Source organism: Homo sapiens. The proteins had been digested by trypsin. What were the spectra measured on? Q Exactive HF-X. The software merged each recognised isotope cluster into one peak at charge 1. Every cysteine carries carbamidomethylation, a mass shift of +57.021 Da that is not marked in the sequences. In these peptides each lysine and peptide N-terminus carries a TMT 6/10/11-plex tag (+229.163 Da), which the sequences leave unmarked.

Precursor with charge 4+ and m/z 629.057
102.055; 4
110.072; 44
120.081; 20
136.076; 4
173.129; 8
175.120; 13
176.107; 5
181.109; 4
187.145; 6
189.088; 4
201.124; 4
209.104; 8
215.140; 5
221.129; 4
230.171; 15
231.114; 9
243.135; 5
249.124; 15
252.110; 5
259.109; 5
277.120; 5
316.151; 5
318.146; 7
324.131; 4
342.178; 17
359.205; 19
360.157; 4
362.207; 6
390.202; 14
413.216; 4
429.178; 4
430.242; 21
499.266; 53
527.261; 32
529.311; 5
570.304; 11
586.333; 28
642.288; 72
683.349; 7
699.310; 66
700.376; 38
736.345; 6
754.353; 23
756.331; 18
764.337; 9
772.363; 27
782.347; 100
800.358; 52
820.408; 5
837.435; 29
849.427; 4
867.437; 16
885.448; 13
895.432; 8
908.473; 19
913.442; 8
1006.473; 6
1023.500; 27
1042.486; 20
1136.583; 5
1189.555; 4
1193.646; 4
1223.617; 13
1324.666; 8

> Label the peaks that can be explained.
{"102.055": "E immonium", "110.072": "H immonium", "120.081": "F immonium", "173.129": "int SI-CO", "175.120": "y1", "181.109": "int AH-CO", "187.145": "int TI-CO", "189.088": "int TS", "201.124": "int SI", "209.104": "int AH", "215.140": "int TI", "221.129": "int FT-CO", "230.171": "intact tag", "231.114": "int FT-H2O", "243.135": "int IE", "249.124": "int FT", "252.110": "int HN", "259.109": "int EF-H2O", "277.120": "int EF", "316.151": "int SID", "324.131": "int DAH", "342.178": "y3-NH3", "359.205": "y3", "362.207": "a1", "390.202": "b1", "413.216": "y4-NH3", "430.242": "y4", "499.266": "a2", "527.261": "b2", "529.311": "y5", "586.333": "y6", "642.288": "b3", "683.349": "y7-NH3", "699.310": "b4", "700.376": "y7", "772.363": "a5", "782.347": "b5-H2O", "800.358": "b5", "820.408": "y8-NH3", "837.435": "y8", "885.448": "a6", "895.432": "b6-H2O", "908.473": "y9", "913.442": "b6", "1006.473": "y10-NH3", "1023.500": "y10", "1042.486": "b7", "1136.583": "y11", "1189.555": "b8", "1223.617": "y12", "1324.666": "y13"}

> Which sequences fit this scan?
* CHDGTIEFTSIDAHNGVAPSR, probability 0.99